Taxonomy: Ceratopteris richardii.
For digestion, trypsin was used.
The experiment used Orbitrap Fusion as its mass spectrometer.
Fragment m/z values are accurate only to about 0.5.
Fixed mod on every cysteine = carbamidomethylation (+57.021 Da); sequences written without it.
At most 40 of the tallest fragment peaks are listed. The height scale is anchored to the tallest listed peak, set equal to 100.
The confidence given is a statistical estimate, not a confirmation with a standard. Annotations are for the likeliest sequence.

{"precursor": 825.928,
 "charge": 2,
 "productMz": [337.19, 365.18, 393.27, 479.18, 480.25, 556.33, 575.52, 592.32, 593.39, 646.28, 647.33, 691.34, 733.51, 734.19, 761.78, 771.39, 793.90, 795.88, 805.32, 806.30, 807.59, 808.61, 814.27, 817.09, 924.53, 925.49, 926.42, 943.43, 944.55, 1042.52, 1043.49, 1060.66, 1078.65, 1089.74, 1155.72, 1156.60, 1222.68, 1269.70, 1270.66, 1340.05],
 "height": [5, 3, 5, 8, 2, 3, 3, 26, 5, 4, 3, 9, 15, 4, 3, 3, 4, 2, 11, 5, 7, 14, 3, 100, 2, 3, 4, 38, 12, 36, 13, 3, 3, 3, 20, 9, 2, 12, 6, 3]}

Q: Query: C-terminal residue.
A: The residue is lysine (K).

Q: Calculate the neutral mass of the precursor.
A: M = (m/z − 1.00728) × 2 = 1649.841 Da.

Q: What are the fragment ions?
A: y3 = 393.27; y4 = 556.33; y6 = 771.39; y8 = 943.43; y9 = 1042.52; y10 = 1155.72; y11 = 1269.70; y13^2+ = 733.51; y8-H2O = 925.49; y8-NH3 = 926.42; b4-NH3 = 365.18; b5-NH3 = 479.18; b6-NH3 = 592.32; b7-NH3 = 691.34; b8-H2O = 805.32; b11-NH3 = 1078.65; parent-H2O^2+ = 817.09; b5-NH3 iso1 = 480.25; b6-NH3 iso1 = 593.39; b8-H2O iso1 = 806.30; y8 iso1 = 944.55; y9 iso1 = 1043.49; y10 iso1 = 1156.60; y11 iso1 = 1270.66

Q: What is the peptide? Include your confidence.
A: QGPVNLVDGNTYVFK
Confidence: 0.99